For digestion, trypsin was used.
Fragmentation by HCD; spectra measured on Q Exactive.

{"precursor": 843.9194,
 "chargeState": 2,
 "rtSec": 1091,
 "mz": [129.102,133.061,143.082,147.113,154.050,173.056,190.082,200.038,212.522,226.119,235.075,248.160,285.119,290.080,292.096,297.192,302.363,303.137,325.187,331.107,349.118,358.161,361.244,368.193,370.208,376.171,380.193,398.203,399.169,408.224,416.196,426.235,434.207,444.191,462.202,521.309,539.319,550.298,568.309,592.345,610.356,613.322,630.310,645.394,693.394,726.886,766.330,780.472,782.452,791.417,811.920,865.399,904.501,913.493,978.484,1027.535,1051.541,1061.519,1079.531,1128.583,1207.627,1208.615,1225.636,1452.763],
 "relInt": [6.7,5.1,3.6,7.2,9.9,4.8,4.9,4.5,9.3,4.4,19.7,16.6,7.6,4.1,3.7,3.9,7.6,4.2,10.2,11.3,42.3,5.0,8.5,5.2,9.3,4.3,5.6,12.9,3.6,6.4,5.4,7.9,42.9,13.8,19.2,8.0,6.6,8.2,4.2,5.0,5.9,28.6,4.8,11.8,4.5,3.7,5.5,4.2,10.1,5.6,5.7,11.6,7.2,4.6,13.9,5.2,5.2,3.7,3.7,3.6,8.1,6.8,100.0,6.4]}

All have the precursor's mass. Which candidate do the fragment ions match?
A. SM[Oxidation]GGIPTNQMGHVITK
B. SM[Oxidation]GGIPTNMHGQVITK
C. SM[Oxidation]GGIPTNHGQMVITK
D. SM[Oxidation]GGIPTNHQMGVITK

Answer: B
Match counts for b and y ions: 14 for A, 16 for B, 14 for C and 14 for D.

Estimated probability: 99%
Fragment assignments:
1225.636	y11
434.207	a5
349.118	b4
613.322	y11^2
235.075	b2
462.202	b5
248.160	y2
444.191	b5-H2O
398.203	b5-CH4SO
645.394	y6
331.107	b4-H2O
325.187	internal GGIP
782.452	y7
361.244	y3
1207.627	y11-H2O
426.235	internal IPTN
285.119	b4-CH4SO
147.113	y1
1208.615	y11-NH3
129.102	y1-H2O
1452.763	y14
811.920	prec-CH4SO^2
1027.535	y9
913.493	y8
726.886	y14^2
292.096	b3
1128.583	y10